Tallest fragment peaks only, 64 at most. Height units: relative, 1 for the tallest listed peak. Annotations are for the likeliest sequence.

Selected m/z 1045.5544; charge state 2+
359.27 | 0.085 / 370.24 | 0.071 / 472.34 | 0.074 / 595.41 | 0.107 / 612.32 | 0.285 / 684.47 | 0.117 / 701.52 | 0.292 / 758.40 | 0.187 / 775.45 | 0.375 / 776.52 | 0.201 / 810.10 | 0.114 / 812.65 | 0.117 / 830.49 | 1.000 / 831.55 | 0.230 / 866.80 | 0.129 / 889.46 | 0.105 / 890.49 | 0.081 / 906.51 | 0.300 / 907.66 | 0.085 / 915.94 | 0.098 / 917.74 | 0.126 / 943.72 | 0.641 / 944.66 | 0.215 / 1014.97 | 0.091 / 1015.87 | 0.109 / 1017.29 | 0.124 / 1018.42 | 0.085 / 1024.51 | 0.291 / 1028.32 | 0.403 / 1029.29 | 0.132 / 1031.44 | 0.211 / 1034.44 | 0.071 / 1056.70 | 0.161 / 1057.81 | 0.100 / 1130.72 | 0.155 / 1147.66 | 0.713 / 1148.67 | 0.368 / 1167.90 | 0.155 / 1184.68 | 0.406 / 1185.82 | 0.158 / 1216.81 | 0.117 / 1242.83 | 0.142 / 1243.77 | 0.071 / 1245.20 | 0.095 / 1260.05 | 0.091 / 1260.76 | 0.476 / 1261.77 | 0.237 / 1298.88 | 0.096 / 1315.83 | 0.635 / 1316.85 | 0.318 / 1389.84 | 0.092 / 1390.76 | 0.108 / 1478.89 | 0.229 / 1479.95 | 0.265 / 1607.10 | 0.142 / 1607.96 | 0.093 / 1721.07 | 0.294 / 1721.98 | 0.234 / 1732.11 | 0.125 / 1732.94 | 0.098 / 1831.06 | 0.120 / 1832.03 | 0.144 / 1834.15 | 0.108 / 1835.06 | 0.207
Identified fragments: y3 (359.27) | b3 (370.24) | b5-NH3 (595.41) | b5 (612.32) | y6-NH3 (684.47) | y6 (701.52) | b6-NH3 (758.40) | b6 (775.45) | b6 isotope (776.52) | y7 (830.49) | y7 isotope (831.55) | b7-NH3 (889.46) | b7 (906.51) | b7 isotope (907.66) | y15 2+ (917.74) | y8 (943.72) | y8 isotope (944.66) | b8 (1034.44) | y9 (1056.70) | y9 isotope (1057.81) | b9-NH3 (1130.72) | b9 (1147.66) | b9 isotope (1148.67) | y10 (1184.68) | y10 isotope (1185.82) | b10 (1260.76) | b10 isotope (1261.77) | y11-NH3 (1298.88) | y11 (1315.83) | y11 isotope (1316.85) | b11 (1389.84) | y12 (1478.89) | y12 isotope (1479.95) | y14 (1721.07) | y14 isotope (1721.98) | b15 (1831.06) | b15 isotope (1832.03) | y15 (1834.15)
Proposed peptide: [Carbamidomethyl]-AQLNQYMQLIENDIVLK (55%) or something else (45%)
Observed mass: 2089.094 Da

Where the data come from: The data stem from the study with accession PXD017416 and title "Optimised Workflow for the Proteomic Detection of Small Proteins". The sample originates from Bacillus subtilis subsp. subtilis str. 168. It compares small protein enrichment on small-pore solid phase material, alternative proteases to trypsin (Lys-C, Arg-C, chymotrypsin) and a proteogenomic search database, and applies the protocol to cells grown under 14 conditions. Conditions of this sample: strain: 168 trp+; material: cells; extract: Lys-C digest; method: LTQ Orbitrap Elite, CID. Proteolytic enzyme: trypsin. Note that fragmentation was by CID. Low-resolution MS/MS; allow 0.5 m/z on fragment masses.